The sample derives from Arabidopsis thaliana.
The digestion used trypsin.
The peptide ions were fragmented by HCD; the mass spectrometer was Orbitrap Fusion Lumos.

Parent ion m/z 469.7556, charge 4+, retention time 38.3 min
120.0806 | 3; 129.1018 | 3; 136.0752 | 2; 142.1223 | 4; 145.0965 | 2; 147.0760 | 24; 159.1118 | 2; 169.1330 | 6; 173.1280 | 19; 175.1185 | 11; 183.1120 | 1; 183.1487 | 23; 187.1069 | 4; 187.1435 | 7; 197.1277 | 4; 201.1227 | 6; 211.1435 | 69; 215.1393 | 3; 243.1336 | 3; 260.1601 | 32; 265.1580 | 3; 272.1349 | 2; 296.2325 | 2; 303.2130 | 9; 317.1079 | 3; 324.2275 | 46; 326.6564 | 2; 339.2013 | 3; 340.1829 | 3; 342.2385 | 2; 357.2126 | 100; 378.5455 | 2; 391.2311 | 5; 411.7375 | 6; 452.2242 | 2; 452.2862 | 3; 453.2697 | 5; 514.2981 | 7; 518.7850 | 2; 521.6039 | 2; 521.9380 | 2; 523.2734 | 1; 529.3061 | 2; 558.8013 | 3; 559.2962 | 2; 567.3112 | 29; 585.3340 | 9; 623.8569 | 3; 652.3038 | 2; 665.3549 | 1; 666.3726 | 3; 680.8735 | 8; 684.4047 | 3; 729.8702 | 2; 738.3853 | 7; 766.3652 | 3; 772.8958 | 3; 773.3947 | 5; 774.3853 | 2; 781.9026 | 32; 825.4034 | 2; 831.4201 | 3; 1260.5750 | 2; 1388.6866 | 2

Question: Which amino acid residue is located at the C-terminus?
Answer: R (arginine).

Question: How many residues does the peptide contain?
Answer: It contains 16 residues.

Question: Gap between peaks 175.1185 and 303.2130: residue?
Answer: The gap equals 128.0945 and corresponds to lysine (K), which has a residue mass of 128.0950.

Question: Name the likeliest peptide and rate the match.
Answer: ITVSDNLPVDRHPEKR
Confidence: confident

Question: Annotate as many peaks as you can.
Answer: [(781.9026, "y13^2"), (567.3112, "y9^2"), (175.1185, "y1"), (303.2130, "y2"), (680.8735, "y11^2"), (738.3853, "y12^2"), (187.1435, "a2"), (411.7375, "y6^2"), (773.3947, "y13-17^2"), (197.1277, "b2-18"), (623.8569, "y10^2"), (215.1393, "b2"), (317.1079, "internal SDN"), (772.8958, "y13-18^2"), (265.1580, "y4^2"), (558.8013, "y9-17^2"), (666.3726, "y5"), (529.3061, "y4"), (518.7850, "y8^2"), (378.5455, "y9^3"), (521.9380, "y13^3 iso1"), (729.8702, "y12-17^2"), (521.6039, "y13^3")]

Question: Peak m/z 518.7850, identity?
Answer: mz=518.7850; ion=y8^2; description=the last 8 residues (VDRHPEKR), charge 2+